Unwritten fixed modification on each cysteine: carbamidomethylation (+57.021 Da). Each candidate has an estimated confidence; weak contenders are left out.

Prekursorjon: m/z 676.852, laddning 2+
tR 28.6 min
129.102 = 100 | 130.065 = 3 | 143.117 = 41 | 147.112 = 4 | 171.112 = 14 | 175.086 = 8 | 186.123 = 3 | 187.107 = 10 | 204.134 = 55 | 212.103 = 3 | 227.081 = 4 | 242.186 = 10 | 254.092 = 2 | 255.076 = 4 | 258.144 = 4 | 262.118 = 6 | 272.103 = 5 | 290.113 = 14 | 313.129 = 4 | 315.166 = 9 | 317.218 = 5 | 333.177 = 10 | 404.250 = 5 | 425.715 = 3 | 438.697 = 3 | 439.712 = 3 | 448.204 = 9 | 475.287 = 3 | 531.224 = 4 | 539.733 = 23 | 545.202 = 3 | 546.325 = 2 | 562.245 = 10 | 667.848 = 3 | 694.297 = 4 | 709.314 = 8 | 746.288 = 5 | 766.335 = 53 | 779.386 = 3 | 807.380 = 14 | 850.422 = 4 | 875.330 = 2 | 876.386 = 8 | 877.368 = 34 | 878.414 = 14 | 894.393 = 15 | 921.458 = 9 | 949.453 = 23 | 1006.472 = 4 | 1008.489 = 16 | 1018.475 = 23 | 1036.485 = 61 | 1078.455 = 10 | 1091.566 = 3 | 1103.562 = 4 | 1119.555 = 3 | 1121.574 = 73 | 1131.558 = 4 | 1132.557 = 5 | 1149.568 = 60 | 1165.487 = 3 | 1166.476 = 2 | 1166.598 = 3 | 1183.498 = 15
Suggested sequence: MNREYLAASLKG
Match probability: 99%
Other contenders: none
Modified residues: none
Calculated monoisotopic mass: 1351.6918 Da
Intensity explained: 46%
Bonds covered: 6 of 11
Observed mass: 1351.689 Da
Residues whose order the peaks leave open: M1-Y5, K11-G12
Annotation:
186.123,y2-H2O+
187.107,y2-NH3+
204.134,y2+
317.218,y3+
404.250,y4+
439.712,b7++
475.287,y5+
546.325,y6+
667.848,parent-H2O++
694.297,b5+
779.386,a6+
807.380,b6+
850.422,a7+
878.414,b7+
921.458,a8+
949.453,b8+
1008.489,a9+
1018.475,b9-H2O+
1036.485,b9+
1121.574,a10+
1131.558,b10-H2O+
1132.557,b10-H2O+ 13C
1149.568,b10+

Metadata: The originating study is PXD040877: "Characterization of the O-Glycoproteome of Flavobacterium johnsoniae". The sample is from Flavobacterium johnsoniae UW101. Proteins were subjected to digestion with trypsin. Spectra from Orbitrap Fusion Lumos.